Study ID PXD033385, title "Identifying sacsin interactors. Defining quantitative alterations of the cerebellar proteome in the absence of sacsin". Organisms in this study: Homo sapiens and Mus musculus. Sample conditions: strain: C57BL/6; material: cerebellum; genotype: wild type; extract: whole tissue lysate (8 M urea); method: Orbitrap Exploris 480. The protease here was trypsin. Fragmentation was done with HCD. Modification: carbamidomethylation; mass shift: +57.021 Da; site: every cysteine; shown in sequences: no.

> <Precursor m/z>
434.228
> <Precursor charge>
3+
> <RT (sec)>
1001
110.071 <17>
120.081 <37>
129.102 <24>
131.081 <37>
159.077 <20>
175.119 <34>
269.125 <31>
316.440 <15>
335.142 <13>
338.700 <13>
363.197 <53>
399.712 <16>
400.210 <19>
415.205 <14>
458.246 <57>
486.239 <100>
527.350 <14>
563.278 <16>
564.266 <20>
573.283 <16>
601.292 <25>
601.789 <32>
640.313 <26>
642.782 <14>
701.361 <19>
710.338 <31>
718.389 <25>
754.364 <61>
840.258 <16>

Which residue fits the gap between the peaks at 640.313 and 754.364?
Difference 114.051, in line with asparagine (N) (residue mass 114.043).

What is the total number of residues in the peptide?
14 amino acid residues.

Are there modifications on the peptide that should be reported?
None to report.

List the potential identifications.
GRGSGAPGNLASTR
Match probability: 99%
Alternatives: -

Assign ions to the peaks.
- internal AS-CO, 131.081
- internal AS, 159.077
- y1, 175.119
- internal PGN, 269.125
- y3, 363.197
- y8-NH3²⁺, 399.712
- b5, 415.205
- a6, 458.246
- b6, 486.239
- b8, 640.313
- y7-NH3, 701.361
- y7, 718.389
- b9, 754.364

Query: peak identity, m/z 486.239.
Identity of m/z 486.239: b6 - the first 6 residues (GRGSGA), charge 1+.

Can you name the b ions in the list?
b5, b6, b8 and b9.